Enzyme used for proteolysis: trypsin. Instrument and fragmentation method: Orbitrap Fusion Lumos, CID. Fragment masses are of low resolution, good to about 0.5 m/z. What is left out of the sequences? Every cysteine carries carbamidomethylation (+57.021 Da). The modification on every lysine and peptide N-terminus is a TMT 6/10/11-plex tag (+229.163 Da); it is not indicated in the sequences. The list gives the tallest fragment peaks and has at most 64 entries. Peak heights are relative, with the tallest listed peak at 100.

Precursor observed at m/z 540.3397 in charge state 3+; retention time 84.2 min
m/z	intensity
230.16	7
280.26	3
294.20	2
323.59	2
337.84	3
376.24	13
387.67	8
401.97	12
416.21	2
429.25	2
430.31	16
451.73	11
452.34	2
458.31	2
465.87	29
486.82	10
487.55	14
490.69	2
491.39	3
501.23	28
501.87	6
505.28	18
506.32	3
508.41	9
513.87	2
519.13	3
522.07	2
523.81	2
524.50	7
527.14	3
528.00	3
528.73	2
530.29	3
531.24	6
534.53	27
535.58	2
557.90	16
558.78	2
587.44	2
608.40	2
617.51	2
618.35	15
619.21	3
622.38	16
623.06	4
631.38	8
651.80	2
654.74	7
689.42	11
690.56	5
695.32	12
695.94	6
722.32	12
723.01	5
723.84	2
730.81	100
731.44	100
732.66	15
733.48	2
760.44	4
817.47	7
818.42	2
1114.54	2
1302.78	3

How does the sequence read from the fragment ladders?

The precursor ion (m/z 540.3397, charge 3+) has a neutral mass of 1617.997 Da.

y-ion series, C-terminus onward, starting at 19.018 (water plus a proton):
y1 376.24: +357.22 = K(+229.16)
y2 505.28: +129.04 = E
y3 618.35: +113.07 = L/I
y4 689.42: +71.07 = A
y5 760.44: +71.02 = A
y6 817.47: +57.03 = G
Delta (MH+ - last y): 801.53 = an open gap

Result: {801.53}GAALEK, incomplete where a mass is shown. Any L could be I.

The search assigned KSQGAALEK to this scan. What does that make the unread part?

801.53 Da is (tmt)-K(tmt)SQ, whose residues add up to 801.511.
Its calculated mass is 1618.002 Da, and the precursor gives 1617.997.

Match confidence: 0.99
Matched peaks: 294.20 = b1^2; 337.84 = b2^2; 376.24 = y1; 401.97 = b3^2; 430.31 = b4^2; 465.87 = b5^2; 501.23 = b6^2; 505.28 = y2; 506.32 = y2 iso1; 534.53 = prec-H2O^3; 557.90 = b7^2; 587.44 = b1; 618.35 = y3; 619.21 = y3 iso1; 622.38 = b8^2; 689.42 = y4; 690.56 = y4 iso1; 760.44 = y5; 817.47 = y6; 818.42 = y6 iso1